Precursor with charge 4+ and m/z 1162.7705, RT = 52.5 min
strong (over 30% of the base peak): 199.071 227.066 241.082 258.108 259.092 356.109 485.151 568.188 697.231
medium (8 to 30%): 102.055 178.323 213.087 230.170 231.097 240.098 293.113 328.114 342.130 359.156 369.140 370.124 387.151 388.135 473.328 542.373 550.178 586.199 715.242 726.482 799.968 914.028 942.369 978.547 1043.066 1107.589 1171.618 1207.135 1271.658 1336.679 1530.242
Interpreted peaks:
473.328,y2 +PK(+229.16)
726.482,y4 +PR
542.373,y5++ +K(+229.16)
102.055,imm(E)
230.170,whole tag
Match: (+229.16)-M(+15.99)S(+79.97)DEET(+79.97)EQVEEEAQEEEVQEEAPEPEEK(+229.16)PRPK(+229.16)
How sure: 0.60
Alternative assignments: n/a

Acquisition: Derived from Mus musculus. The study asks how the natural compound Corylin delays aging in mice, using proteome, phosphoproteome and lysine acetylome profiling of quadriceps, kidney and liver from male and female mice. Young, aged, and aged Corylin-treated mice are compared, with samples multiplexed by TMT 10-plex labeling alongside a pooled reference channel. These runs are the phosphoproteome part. The sample: strain: C57BL/6J; material: quadriceps muscle; extract: TiO2 phosphopeptide enrichment (acetyl-lysine flow-through); sex: female; mixed groups: young, aged, aged + Corylin, pooled reference. Enzymatic digestion was performed using trypsin. Recorded on Orbitrap Fusion Lumos.